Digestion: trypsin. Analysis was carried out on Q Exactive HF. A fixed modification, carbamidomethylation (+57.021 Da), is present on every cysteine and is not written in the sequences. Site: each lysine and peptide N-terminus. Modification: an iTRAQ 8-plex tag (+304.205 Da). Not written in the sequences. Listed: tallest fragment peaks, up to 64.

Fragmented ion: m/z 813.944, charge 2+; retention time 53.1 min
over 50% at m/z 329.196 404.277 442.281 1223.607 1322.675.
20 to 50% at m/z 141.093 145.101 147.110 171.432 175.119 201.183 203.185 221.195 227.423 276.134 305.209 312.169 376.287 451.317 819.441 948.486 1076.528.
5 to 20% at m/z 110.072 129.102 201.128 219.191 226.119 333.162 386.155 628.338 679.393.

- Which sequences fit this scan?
  VFQEFTELPGR
Est. probability: 99%

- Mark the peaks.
  175.119 is y1, 276.134 is int. FQ, 312.169 is y3-NH3, 329.196 is y3, 376.287 is a1, 404.277 is b1, 442.281 is y4, 819.441 is y7, 948.486 is y8, 1076.528 is y9, 1223.607 is y10

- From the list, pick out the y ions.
  y1, y3, y4, y7, y8, y9 and y10.

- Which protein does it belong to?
  NADH dehydrogenase [ubiquinone] 1 alpha subcomplex subunit 10, mitochondrial (NDUFA10, A0A452ELE4), residues 327 to 337.